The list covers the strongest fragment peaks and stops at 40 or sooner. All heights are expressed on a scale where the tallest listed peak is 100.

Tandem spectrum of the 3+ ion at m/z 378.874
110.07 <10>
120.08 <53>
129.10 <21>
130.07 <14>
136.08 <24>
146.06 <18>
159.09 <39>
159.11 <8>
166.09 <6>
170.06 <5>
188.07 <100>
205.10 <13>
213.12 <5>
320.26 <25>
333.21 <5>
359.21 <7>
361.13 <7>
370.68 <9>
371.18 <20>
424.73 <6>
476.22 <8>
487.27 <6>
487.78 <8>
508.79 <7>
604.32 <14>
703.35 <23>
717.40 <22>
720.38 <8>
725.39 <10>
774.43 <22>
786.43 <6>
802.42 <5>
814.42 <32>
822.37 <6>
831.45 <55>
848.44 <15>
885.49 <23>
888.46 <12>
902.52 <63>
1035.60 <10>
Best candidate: KGFVRENVW (confidence 99%)
Modifications: none
Monoisotopic mass: 1133.5982 Da
Share of listed intensity explained: 33%
Cleavages seen: 5 of 8
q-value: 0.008
Protein: Protein lifeguard 1 (GRINA, Q7Z429)
Observed mass: 1133.600 Da
Peaks accounted for:
110.07 <10> "?"
120.08 <53> "immonium F"
129.10 <21> "?"
130.07 <14> "?"
136.08 <24> "?"
146.06 <18> "?"
159.09 <39> "immonium W"
159.11 <8> "?"
166.09 <6> "?"
170.06 <5> "?"
188.07 <100> "?"
205.10 <13> "y1"
213.12 <5> "?"
320.26 <25> "?"
333.21 <5> "?"
359.21 <7> "b6^2"
361.13 <7> "?"
370.68 <9> "?"
371.18 <20> "?"
424.73 <6> "?"
476.22 <8> "?"
487.27 <6> "?"
487.78 <8> "?"
508.79 <7> "?"
604.32 <14> "?"
703.35 <23> "y5"
717.40 <22> "b6"
720.38 <8> "?"
725.39 <10> "?"
774.43 <22> "?"
786.43 <6> "?"
802.42 <5> "y6"
814.42 <32> "b7-NH3"
822.37 <6> "?"
831.45 <55> "b7"
848.44 <15> "?"
885.49 <23> "?"
888.46 <12> "?"
902.52 <63> "?"
1035.60 <10> "?"

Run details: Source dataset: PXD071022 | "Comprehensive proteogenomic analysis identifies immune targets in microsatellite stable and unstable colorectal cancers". The sample comes from Homo sapiens. The peptides went into the measurement without being digested by a protease. Note that the instrument was Orbitrap Ascend.